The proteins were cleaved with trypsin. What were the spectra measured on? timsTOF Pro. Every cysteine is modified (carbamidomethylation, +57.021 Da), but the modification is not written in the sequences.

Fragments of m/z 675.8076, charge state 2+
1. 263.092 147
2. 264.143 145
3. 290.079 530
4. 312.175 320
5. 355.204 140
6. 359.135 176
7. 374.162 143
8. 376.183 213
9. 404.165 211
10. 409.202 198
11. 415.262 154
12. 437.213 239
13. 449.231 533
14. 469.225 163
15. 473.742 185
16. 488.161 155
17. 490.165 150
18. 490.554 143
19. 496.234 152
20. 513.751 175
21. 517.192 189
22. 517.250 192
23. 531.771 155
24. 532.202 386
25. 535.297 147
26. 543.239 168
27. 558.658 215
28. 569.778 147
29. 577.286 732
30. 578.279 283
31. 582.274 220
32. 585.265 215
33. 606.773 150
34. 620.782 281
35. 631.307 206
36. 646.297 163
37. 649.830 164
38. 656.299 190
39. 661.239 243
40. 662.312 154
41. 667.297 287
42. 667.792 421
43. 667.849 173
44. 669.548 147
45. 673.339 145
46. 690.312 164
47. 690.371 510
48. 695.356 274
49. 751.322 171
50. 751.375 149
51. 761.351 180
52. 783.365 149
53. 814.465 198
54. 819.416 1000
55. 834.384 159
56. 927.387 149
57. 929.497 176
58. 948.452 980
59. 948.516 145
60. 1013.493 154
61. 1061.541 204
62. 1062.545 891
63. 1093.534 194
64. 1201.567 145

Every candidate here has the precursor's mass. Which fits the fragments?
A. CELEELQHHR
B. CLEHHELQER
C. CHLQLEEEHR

A
The number of matched b and y ions is 10 for A, 1 for B and 1 for C.

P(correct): 99%
Fragment assignments:
y2 312.18
y3 449.23
y4 577.29
y5 690.37
y6 819.42
y7 948.45
y8 1061.54
b2 290.08
b4 532.20
b5 661.24
y5-NH3 673.34
p-NH3++ 667.30
p-NH3++ isotope 667.79